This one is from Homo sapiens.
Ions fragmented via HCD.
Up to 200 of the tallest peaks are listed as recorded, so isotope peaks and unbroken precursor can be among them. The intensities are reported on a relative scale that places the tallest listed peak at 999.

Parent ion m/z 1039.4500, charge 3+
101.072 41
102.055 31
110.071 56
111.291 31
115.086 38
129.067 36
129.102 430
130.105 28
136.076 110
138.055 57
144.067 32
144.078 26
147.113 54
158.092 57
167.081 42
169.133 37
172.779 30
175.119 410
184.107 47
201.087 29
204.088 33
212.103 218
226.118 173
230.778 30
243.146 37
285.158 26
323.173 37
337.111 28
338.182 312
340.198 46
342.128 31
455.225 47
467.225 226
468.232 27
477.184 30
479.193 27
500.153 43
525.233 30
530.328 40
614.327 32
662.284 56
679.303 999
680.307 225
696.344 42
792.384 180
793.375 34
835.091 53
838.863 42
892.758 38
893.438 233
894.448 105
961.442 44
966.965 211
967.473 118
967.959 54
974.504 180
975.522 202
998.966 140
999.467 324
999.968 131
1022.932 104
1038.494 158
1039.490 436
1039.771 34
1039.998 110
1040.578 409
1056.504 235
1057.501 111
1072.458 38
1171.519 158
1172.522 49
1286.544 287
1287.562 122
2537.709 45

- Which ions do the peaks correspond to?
  immonium Q 101.072 | immonium E 102.055 | immonium Y 136.076 | y_1-NH3 158.092 | y_1 175.119 | a_2 184.107 | b_2 212.103 | internal NK 243.146 | b_3-NH3 323.173 | y_2 338.182 | b_3 340.198 | internal PDE 342.128 | b_4 455.225 | y_3 467.225 | y_3 13C 468.232 | y_5-NH3 662.284 | y_5 679.303 | y_5 13C 680.307 | y_6 792.384 | y_7 893.438 | y_7 13C 894.448 | y_17²⁺ 1022.932 | y_8 1056.504 | y_8 13C 1057.501 | b_10 1072.458 | y_9 1171.519 | y_9 13C 1172.522 | y_10 1286.544

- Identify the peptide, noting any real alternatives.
  #1 PNKDTSENADGQSDENKDDYTIPDEYR, 99%

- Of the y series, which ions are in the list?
  y1, y2, y3, y5, y6, y7, y8, y9, y10 and y17.